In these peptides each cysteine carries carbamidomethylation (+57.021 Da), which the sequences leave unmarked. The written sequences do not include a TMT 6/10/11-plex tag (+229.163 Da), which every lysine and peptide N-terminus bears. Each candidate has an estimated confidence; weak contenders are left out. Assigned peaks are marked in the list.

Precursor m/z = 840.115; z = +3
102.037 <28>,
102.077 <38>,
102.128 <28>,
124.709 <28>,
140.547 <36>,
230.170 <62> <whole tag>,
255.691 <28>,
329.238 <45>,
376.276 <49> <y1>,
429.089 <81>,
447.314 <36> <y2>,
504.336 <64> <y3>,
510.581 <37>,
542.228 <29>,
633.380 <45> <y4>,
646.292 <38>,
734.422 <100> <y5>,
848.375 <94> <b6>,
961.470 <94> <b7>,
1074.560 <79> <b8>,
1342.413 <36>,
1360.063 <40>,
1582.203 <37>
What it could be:
  SAQGCDLLQNLQNITEGAK (fairly high)
Modified residues: only the fixed ones; Calculated monoisotopic mass: 2517.3263 Da; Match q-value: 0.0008; Order not shown by the fragments: S1-D6, Q9-I14

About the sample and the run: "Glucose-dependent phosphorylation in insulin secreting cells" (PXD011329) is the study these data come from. Origin (species): Rattus norvegicus. Conditions of this sample: strain: INS-1E; material: cell lysate; medium: Krebs-Ringer bicarbonate HEPES buffer; multiplexed conditions: high glucose 16.7 mM and low glucose 2.5 mM at 5, 30 and 60 min. Protease used: trypsin. Mass spectrometer used: LTQ Orbitrap Elite.